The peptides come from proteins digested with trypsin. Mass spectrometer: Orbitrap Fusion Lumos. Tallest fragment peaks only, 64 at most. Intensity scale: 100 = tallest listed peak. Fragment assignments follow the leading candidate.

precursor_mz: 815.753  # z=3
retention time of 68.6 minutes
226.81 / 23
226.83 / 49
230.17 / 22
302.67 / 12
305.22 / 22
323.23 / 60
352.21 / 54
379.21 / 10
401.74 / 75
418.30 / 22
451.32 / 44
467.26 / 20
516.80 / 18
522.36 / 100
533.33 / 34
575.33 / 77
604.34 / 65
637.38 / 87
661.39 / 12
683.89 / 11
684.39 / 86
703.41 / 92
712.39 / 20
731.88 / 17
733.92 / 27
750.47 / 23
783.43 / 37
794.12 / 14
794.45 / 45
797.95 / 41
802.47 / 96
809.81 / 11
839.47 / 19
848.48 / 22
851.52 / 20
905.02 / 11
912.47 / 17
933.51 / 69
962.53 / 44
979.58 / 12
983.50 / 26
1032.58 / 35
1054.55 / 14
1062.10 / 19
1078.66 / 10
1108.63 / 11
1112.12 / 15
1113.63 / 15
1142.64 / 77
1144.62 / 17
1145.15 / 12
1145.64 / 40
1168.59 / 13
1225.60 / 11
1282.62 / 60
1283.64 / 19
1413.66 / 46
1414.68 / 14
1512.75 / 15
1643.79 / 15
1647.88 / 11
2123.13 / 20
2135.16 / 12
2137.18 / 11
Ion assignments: y3 (379.21); y5 (575.33); y6 (712.39); y7 (783.43); y8 (912.47); y9 (983.50); y10 (1054.55); y11 (1168.59); y12 (1225.60); y13 (1282.62); y14 (1413.66); y15 (1512.75); y16 (1643.79); b3 (604.34); b4 (703.41); b5 (802.47); b6 (933.51); b7 (1032.58); cleaved tag (305.22)
Sequence: [TMTpro]-NANVVMVMGGNAAEAHPVGFR - 0.99
Modified residues: a TMTpro tag on the N-terminus
Chemical formula: C99[13C]7H170N30[15N]2O30S2
Theoretical neutral mass: 2444.2378 Da
Neutral mass: 2444.237 Da
Residues the ladder does not order: N1-N3, P17-V18, G19-R21